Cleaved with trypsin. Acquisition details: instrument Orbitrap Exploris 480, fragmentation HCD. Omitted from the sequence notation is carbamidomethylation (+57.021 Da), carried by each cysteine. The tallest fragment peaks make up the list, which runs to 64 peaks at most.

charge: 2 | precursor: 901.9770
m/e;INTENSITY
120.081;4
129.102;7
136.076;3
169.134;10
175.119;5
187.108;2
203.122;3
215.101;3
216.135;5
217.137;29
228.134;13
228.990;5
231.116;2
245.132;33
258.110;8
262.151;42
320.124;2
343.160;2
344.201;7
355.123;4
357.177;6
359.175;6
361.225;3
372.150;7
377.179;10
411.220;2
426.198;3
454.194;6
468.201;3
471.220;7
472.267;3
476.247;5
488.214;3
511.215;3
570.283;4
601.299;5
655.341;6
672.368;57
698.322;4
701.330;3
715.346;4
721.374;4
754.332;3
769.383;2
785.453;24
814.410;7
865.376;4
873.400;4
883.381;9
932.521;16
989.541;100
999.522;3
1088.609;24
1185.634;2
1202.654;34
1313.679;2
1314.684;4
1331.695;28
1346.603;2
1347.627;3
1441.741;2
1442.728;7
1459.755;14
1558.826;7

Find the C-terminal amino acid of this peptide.
R, that is, arginine.

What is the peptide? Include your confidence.
1. IMVQENVGFLPVVDSR	0.99

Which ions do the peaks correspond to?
[(120.081, "imm(F)"), (175.119, "y(1)+"), (187.108, "VD-CO internal"), (203.122, "MV-CO internal"), (215.101, "VD internal"), (217.137, "a(2)+"), (228.134, "VQ internal"), (231.116, "MV internal"), (245.132, "b(2)+"), (258.110, "QE internal"), (262.151, "y(2)+"), (343.160, "ENV internal"), (344.201, "b(3)+"), (357.177, "VQE internal"), (359.175, "MVQ internal"), (372.150, "QEN internal"), (377.179, "y(3)+"), (471.220, "VQEN internal"), (476.247, "y(4)+"), (488.214, "MVQE internal"), (601.299, "b(5)+"), (655.341, "y(6)-NH3+"), (672.368, "y(6)+"), (698.322, "b(6)-NH3+"), (715.346, "b(6)+"), (721.374, "y(13)-H2O++"), (785.453, "y(7)+"), (814.410, "b(7)+"), (932.521, "y(8)+"), (989.541, "y(9)+"), (1088.609, "y(10)+"), (1185.634, "y(11)-NH3+"), (1202.654, "y(11)+"), (1313.679, "y(12)-H2O+"), (1314.684, "y(12)-H2O+ iso1"), (1331.695, "y(12)+"), (1441.741, "y(13)-H2O+"), (1442.728, "y(13)-NH3+"), (1459.755, "y(13)+"), (1558.826, "y(14)+")]

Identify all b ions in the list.
b2, b3, b5, b6 and b7.

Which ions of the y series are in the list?
y1, y2, y3, y4, y6, y7, y8, y9, y10, y11, y12, y13 and y14.

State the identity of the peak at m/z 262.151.
The peak at m/z 262.151 is the ion y(2)+, which here means the last 2 residues (SR), charge 1+.

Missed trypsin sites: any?
None.